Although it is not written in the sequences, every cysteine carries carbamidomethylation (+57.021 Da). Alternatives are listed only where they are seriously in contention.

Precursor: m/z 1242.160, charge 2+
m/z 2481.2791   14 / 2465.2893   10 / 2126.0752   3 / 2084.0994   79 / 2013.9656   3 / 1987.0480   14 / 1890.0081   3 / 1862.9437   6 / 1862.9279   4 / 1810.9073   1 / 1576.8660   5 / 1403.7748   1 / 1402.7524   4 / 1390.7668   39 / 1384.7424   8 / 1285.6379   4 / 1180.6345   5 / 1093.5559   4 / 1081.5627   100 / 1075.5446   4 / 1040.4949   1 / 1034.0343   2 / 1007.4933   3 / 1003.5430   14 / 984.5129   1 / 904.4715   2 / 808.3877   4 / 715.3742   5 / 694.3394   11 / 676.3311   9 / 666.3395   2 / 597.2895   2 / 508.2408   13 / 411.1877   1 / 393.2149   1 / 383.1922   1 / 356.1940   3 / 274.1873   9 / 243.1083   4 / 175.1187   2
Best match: QLGTPPPTDSVPLVPPTAPSAADVR (confidence 0.90)
PTMs: none | Elemental formula: C110H179N29O36 | Backbone bonds with an ion: 11 of 24 | Protein: Endophilin-B1 (NEMVEDRAFT_v1g169360, A7SDK8) | Protein positions: 251-275 | Organism: Nematostella vectensis | Measured neutral mass: 2482.305 Da
Matched peaks: 175.12 -> y1, 274.19 -> y2, 715.37 -> y7, 984.51 -> y10, 1081.56 -> y11, 1180.63 -> y12, 1390.77 -> y14, 1576.87 -> y16, 1890.01 -> y19, 1987.05 -> y20, 2084.10 -> y21, 1093.56 -> b11, 1402.75 -> b14, 1034.03 -> y21-NH3²⁺, 383.19 -> b4-NH3, 1075.54 -> b11-H2O, 1384.74 -> b14-H2O, 393.21 -> internal TPPP, 411.19 -> internal PPTD, 508.24 -> internal PPPTD, 597.29 -> internal PPTDSV

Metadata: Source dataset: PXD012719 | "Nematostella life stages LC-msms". Source species: Nematostella vectensis. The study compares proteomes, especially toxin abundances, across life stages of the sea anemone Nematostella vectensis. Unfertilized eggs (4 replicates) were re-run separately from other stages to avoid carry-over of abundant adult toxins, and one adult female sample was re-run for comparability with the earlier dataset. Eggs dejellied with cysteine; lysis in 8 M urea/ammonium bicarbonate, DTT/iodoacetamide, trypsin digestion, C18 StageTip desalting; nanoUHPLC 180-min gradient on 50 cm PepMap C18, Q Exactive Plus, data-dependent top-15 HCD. Enzyme used for proteolysis: trypsin. These are deconvoluted peaks, so an ion of higher charge, the precursor included, can appear at its 1+ m/z.